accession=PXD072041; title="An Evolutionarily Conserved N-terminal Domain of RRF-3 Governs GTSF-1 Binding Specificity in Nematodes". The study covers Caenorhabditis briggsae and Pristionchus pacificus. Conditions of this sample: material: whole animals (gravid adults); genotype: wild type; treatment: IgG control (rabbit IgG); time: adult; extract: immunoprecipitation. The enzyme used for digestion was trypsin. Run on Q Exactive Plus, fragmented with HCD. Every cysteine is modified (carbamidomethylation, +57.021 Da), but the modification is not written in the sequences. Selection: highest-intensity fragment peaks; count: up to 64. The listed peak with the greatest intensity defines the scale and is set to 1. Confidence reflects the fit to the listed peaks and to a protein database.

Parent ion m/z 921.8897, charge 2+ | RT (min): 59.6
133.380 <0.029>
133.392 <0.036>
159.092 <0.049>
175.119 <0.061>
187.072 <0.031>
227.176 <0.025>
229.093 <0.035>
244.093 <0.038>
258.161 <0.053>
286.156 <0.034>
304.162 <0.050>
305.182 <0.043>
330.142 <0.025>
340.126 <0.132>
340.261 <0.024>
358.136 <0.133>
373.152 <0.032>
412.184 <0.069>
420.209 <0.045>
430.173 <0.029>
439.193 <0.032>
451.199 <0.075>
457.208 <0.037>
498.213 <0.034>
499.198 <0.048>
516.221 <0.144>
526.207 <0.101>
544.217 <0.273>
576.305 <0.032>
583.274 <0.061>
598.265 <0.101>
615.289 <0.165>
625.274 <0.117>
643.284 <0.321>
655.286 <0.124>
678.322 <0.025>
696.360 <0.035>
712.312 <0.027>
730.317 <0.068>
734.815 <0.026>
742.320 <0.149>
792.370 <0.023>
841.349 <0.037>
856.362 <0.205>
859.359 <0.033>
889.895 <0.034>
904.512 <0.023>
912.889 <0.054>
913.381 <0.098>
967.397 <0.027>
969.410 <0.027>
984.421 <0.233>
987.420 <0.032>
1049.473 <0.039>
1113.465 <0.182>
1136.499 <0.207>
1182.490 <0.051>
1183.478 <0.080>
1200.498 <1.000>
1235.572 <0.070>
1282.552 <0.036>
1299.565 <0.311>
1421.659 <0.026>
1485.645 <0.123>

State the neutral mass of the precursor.
Neutral mass: 1841.765 Da; formula: (m/z − 1.00728) × 2.

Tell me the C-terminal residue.
That is arginine (R).

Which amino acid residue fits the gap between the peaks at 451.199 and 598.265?
The separation is 147.066, consistent with phenylalanine (F) at residue mass 147.068.

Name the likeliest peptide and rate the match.
GGGGEWVSEQNSGFM(+15.99)ER
How sure: firm, 99%
Competing matches: none

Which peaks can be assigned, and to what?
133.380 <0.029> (unknown)
133.392 <0.036> (unknown)
159.092 <0.049> (imm. W)
175.119 <0.061> (y(1))
187.072 <0.031> (int GE)
227.176 <0.025> (unknown)
229.093 <0.035> (b(4))
244.093 <0.038> (int GGE)
258.161 <0.053> (int WV-CO)
286.156 <0.034> (int WV)
304.162 <0.050> (y(2))
305.182 <0.043> (unknown)
330.142 <0.025> (a(5))
340.126 <0.132> (b(5)-H2O)
340.261 <0.024> (unknown)
358.136 <0.133> (b(5))
373.152 <0.032> (int GEW)
412.184 <0.069> (unknown)
420.209 <0.045> (unknown)
430.173 <0.029> (int GGEW)
439.193 <0.032> (unknown)
451.199 <0.075> (y(3))
457.208 <0.037> (unknown)
498.213 <0.034> (unknown)
499.198 <0.048> (unknown)
516.221 <0.144> (a(6))
526.207 <0.101> (b(6)-H2O)
544.217 <0.273> (b(6))
576.305 <0.032> (unknown)
583.274 <0.061> (unknown)
598.265 <0.101> (y(4))
615.289 <0.165> (a(7))
625.274 <0.117> (b(7)-H2O)
643.284 <0.321> (b(7))
655.286 <0.124> (y(5))
678.322 <0.025> (y(6)-CH4SO)
696.360 <0.035> (unknown)
712.312 <0.027> (b(8)-H2O)
730.317 <0.068> (b(8))
734.815 <0.026> (y(12)-NH3++)
742.320 <0.149> (y(6))
792.370 <0.023> (y(7)-CH4SO)
841.349 <0.037> (b(9)-H2O)
856.362 <0.205> (y(7))
859.359 <0.033> (b(9))
889.895 <0.034> (parent-CH4SO++)
904.512 <0.023> (unknown)
912.889 <0.054> (parent-H2O++)
913.381 <0.098> (parent-NH3++)
967.397 <0.027> (y(8)-NH3)
969.410 <0.027> (b(10)-H2O)
984.421 <0.233> (y(8))
987.420 <0.032> (b(10))
1049.473 <0.039> (y(9)-CH4SO)
1113.465 <0.182> (y(9))
1136.499 <0.207> (y(10)-CH4SO)
1182.490 <0.051> (y(10)-H2O)
1183.478 <0.080> (y(10)-NH3)
1200.498 <1.000> (y(10))
1235.572 <0.070> (y(11)-CH4SO)
1282.552 <0.036> (unknown)
1299.565 <0.311> (y(11))
1421.659 <0.026> (unknown)
1485.645 <0.123> (y(12))

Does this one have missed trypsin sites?
The peptide contains none.

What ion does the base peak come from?
The identity of the m/z 1200.498 peak is y(10): the last 10 residues (SEQNSGFMER), charge 1+.